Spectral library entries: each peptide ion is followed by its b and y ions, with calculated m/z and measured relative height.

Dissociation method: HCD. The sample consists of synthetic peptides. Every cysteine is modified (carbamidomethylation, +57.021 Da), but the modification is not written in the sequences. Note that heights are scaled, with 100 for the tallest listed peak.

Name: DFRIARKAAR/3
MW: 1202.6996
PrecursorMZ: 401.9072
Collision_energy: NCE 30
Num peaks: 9
175.1190 37 y1
246.1561 12 y2
317.1932 37 y3
336.7168 25 y6²⁺
380.2166 37 b6²⁺
393.2589 100 y7²⁺
419.2037 12 b3
445.2881 62 y4
515.3013 25 b9²⁺

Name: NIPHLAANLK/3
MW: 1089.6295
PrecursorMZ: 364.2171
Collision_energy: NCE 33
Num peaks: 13
147.1128 38 y1
228.1343 9 b2
260.1969 21 y2
325.1870 3 b3
374.2398 19 y3
383.7321 100 y7²⁺
432.2585 60 y8²⁺
445.2769 29 y4
516.3140 52 y5
575.3300 1 b5
629.3981 74 y6
717.4042 4 b7
766.4570 16 y7

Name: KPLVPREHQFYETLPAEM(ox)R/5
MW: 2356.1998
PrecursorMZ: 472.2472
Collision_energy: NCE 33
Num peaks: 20
175.1190 30 y1
226.1550 7 b2
310.1471 100 y5²⁺
322.1544 14 y2
339.2391 4 b3
362.5453 11 b9³⁺
411.5681 12 b10³⁺
438.3075 13 b4
451.1969 20 y3
465.9226 7 b11³⁺
479.2851 17 b8²⁺
508.9368 11 b12³⁺
522.2341 39 y4
542.6193 8 b13³⁺
543.3143 33 b9²⁺
616.8486 46 b10²⁺
619.2868 50 y5
698.3802 18 b11²⁺
762.9016 28 b12²⁺
813.4254 9 b13²⁺

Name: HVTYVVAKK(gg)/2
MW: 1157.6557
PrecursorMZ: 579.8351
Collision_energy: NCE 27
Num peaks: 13
237.1346 70 b2
261.1557 19 y1
338.1823 10 b3
389.2507 11 y2
460.2878 12 y3
559.3562 12 y4
600.3140 11 b5
658.4246 6 y5
770.4196 9 b7
821.4880 14 y6
898.5145 6 b8
922.5356 100 y7
1021.6041 13 y8

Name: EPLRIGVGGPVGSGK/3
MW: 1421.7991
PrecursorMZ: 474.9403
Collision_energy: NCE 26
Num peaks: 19
147.1128 2 y1
204.1343 3 y2
272.6581 98 y6²⁺
291.1663 5 y3
301.1689 19 y7²⁺
329.6796 14 y8²⁺
348.1878 41 y4
379.2138 6 y9²⁺
447.2562 16 y5
464.2665 1 y11²⁺
542.3171 18 y12²⁺
544.3090 40 y6
598.8591 9 y13²⁺
601.3304 23 y7
647.3855 2 y14²⁺
658.3519 100 y8
757.4203 10 y9
814.4418 8 y10
927.5258 1 y11

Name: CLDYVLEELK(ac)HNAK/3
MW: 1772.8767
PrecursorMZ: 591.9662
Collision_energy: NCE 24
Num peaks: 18
147.1128 2 y1
274.1220 10 b2
376.7243 2 y6²⁺
389.1489 5 b3
441.2456 2 y7²⁺
469.2518 4 y4
505.7669 2 y8²⁺
562.3090 14 y9²⁺
611.8431 15 y10²⁺
639.3573 4 y5
651.2807 2 b5
693.3748 18 y11²⁺
750.8883 100 y12²⁺
752.4413 2 y6
764.3647 2 b6
807.4303 12 y13²⁺
881.4839 2 y7
1010.5266 4 y8

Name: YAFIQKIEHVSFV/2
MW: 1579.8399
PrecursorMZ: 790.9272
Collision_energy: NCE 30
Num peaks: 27
118.0863 8 y1
235.1077 100 b2
265.1547 33 y2
352.1867 12 y3
382.1761 81 b3
451.2551 5 y4
495.2602 16 b4
543.8007 5 y9²⁺
565.8033 72 b9²⁺
588.3140 19 y5
600.3428 5 y10²⁺
615.3375 36 b10²⁺
623.3188 4 b5
658.8535 43 b11²⁺
673.8770 24 y11²⁺
709.3956 19 y12²⁺
717.3566 7 y6
732.3877 17 b12²⁺
830.4407 15 y7
864.4978 14 b7
958.5356 26 y8
993.5404 24 b8
1086.5942 34 y9
1130.5994 20 b9
1199.6783 20 y10
1229.6677 21 b10
1346.7467 9 y11

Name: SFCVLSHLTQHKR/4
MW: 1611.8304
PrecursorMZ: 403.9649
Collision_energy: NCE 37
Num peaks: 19
175.1190 99 y1
220.6400 5 y3²⁺
235.1077 8 b2
303.2139 25 y2
307.1789 9 y7³⁺
335.1932 8 y5²⁺
336.1895 4 y8³⁺
391.7352 8 y6²⁺
440.2728 26 y3
460.2647 35 y7²⁺
480.2469 5 b12³⁺
503.7807 32 y8²⁺
560.3227 19 y9²⁺
568.3314 26 y4
609.8569 5 y10²⁺
669.3791 100 y5
782.4631 87 y6
919.5220 9 y7
1006.5541 13 y8

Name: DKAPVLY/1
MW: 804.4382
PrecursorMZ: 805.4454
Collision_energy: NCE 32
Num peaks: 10
182.0812 6 y1
244.1292 13 b2
295.1652 69 y2
315.1663 27 b3
394.2336 7 y3
412.2191 5 b4
491.2864 100 y4
511.2875 26 b5
562.3235 15 y5
624.3715 27 b6

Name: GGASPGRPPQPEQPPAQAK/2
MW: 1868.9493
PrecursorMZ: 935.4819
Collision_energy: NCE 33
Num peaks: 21
147.1128 6 y1
186.0873 3 b3
218.1499 9 y2
346.2085 9 y3
483.2562 8 y9²⁺
514.2984 13 y5
583.2947 32 b7
611.3511 82 y6
630.3100 6 b13²⁺
678.8364 5 b14²⁺
722.3888 11 y13²⁺
762.8813 7 b16²⁺
799.4259 10 y15²⁺
826.9106 7 b17²⁺
862.4291 8 b18²⁺
905.4588 36 b10
965.5051 15 y9
1131.5542 48 b12
1259.6127 100 b13
1287.6692 17 y12
1524.7554 7 b16

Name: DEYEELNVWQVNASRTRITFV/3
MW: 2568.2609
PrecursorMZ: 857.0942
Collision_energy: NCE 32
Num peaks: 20
118.0863 2 y1
245.0768 79 b2
265.1547 2 y2
408.1401 21 b3
525.8063 2 y9²⁺
537.1827 11 b4
582.8278 6 y10²⁺
632.3621 10 y11²⁺
666.2253 8 b5
696.3913 21 y12²⁺
736.4352 2 y6
779.3094 2 b6
789.4310 81 y13²⁺
838.9652 35 y14²⁺
895.9866 100 y15²⁺
952.5287 75 y16²⁺
992.4207 3 b8
1017.0500 82 y17²⁺
1081.5713 65 y18²⁺
1163.1029 32 y19²⁺

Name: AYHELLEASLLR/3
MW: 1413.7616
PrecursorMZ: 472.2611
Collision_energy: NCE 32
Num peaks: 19
175.1190 33 y1
201.1472 2 y3²⁺
244.6632 4 y4²⁺
280.1818 2 y5²⁺
288.2030 47 y2
307.6503 4 b5²⁺
364.1923 2 b6²⁺
372.1666 22 b3
401.2871 37 y3
428.7136 2 b7²⁺
488.3191 100 y4
501.2092 61 b4
559.3562 100 y5
614.2933 71 b5
688.3988 49 y6
727.3774 26 b6
801.4828 2 y7
856.4199 15 b7
927.4570 2 b8

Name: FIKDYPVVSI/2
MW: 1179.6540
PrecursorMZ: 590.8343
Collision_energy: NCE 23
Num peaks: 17
132.1019 9 y1
219.1339 100 y2
261.1598 6 b2
318.2024 17 y3
382.7025 12 b6²⁺
389.2547 1 b3
432.2367 14 b7²⁺
481.7709 22 b8²⁺
504.2816 2 b4
514.3235 9 y5
525.2869 20 b9²⁺
667.3450 13 b5
764.3978 2 b6
863.4662 50 b7
920.5088 12 y8
962.5346 72 b8
1049.5667 9 b9

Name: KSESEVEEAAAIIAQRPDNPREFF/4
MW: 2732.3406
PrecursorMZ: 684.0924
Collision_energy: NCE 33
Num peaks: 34
166.0863 21 y1
173.0921 2 b3²⁺
313.1547 3 y2
345.1768 2 b3
395.1849 3 b7²⁺
459.7062 11 b8²⁺
495.2247 12 b9²⁺
530.7433 8 b10²⁺
561.2515 9 b5
566.2618 4 b11²⁺
589.2911 5 y9²⁺
598.2984 2 y4
622.8039 1 b12²⁺
642.3252 3 b18³⁺
653.3204 15 y10²⁺
660.3199 16 b6
680.3395 2 b19³⁺
688.8389 67 y11²⁺
695.3511 5 y5
745.3810 100 y12²⁺
789.3625 15 b7
801.9230 48 y13²⁺
809.3940 17 y6
837.4415 47 y14²⁺
872.9601 29 y15²⁺
908.4786 10 y16²⁺
918.4051 19 b8
972.9999 5 y17²⁺
989.4422 12 b9
1021.4738 5 y8
1037.5212 2 y18²⁺
1060.4794 7 b10
1131.5165 11 b11
1244.6005 2 b12